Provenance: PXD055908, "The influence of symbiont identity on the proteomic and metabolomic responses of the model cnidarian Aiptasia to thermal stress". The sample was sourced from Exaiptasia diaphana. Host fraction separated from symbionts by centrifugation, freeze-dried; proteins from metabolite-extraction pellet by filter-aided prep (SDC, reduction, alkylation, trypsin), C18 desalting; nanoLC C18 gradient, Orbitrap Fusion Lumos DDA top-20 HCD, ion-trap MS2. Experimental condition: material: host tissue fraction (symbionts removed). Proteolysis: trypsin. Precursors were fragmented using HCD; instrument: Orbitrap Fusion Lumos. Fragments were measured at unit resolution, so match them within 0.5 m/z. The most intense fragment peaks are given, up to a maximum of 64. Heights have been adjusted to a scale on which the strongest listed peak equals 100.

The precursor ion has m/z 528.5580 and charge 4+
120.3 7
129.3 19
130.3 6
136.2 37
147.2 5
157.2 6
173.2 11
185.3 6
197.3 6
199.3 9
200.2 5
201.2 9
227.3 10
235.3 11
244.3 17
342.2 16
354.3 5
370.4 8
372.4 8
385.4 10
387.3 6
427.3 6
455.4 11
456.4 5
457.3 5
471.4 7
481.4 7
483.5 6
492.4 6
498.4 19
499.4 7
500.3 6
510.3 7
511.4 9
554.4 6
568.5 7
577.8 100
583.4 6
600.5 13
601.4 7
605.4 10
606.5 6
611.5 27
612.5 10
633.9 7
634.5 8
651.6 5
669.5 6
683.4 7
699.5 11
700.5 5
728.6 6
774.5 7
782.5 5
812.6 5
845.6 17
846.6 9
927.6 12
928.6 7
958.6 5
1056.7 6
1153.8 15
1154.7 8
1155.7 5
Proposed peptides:
* KIGAQIYALPEDLVEVKPK - very high
Elemental formula: C98H163N23O28 | Share of listed intensity explained: 63% | Cleavages seen: 16 of 18 | Protein match: Calponin-homology (CH) domain-containing protein (A0A913YPS9) | Location: 367-385 | Species: Exaiptasia diaphana | Observed mass: 2110.203 Da | Residues whose order the peaks leave open: K1-G3
Assignments:
136.2 → Imm-Y
147.2 → y1
227.3 → y2-NH3
244.3 → y2
370.4 → b4
372.4 → y3
385.4 → y10 3+
471.4 → y4
481.4 → b5-NH3
498.4 → b5
499.4 → b5 isotope
577.8 → y10 2+
600.5 → y5
601.4 → y5 isotope
605.4 → y16 3+
611.5 → b6
612.5 → b6 isotope
633.9 → y11 2+
669.5 → y12 2+
699.5 → y6
700.5 → y6 isotope
774.5 → b7
812.6 → y7
845.6 → b8
846.6 → b8 isotope
927.6 → y8
928.6 → y8 isotope
958.6 → b9
1056.7 → y9
1153.8 → y10
1154.7 → y10 isotope